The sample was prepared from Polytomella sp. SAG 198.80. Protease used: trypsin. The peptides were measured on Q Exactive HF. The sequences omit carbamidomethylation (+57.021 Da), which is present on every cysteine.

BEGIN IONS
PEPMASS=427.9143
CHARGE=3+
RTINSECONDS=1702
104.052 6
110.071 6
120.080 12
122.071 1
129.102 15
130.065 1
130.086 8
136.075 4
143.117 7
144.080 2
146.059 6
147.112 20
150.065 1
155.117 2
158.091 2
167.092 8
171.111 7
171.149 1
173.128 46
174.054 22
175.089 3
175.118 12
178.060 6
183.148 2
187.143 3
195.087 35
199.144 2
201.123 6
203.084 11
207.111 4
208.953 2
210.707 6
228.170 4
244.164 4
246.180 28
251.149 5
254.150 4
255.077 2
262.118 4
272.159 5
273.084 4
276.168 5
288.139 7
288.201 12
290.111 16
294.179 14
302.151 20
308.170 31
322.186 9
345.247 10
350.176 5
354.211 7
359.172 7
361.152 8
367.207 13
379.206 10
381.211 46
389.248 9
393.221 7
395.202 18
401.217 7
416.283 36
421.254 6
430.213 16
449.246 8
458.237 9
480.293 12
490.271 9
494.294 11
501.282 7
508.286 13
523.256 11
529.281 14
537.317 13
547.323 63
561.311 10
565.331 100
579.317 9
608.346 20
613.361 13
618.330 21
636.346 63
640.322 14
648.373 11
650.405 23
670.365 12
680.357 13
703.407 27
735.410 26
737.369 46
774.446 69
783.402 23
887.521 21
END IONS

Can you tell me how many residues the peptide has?
Residues: 13.

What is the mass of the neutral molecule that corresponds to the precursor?
M = (m/z − 1.00728) × 3 = 1280.721 Da.

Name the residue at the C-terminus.
Lysine, symbol K.

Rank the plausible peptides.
{"SLGHLAGVMAVVK": "very high, 99%"}

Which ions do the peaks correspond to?
104.052 = Imm-M, 110.071 = Imm-H, 129.102 = y1-18, 130.086 = y1-17, 147.112 = y1, 173.128 = y3^2, 201.123 = b2, 228.170 = y2-18, 246.180 = y2, 302.151 = internal-VMA, 308.170 = internal-LGH, 322.186 = internal-HLA, 345.247 = y3, 359.172 = internal-AGVM, 367.207 = a4, 379.206 = internal-GHLA, 395.202 = b4, 401.217 = internal-VMAV, 416.283 = y4, 421.254 = internal-LGHL, 480.293 = a5, 490.271 = b5-18, 508.286 = b5, 547.323 = y5, 561.311 = b6-18, 579.317 = b6, 608.346 = a7, 618.330 = b7-18, 636.346 = b7, 703.407 = y7, 735.410 = b8, 774.446 = y8, 887.521 = y9

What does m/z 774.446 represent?
m/z 774.446 is labelled y8, which refers to the last 8 residues (AGVMAVVK), charge 1+.

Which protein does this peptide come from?
argininosuccinate lyase (PPAR00522_LOCUS21119, A0A7S0VKC7, Polytomella parva), residues 342 to 354.

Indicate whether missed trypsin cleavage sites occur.
Missed cleavages: none.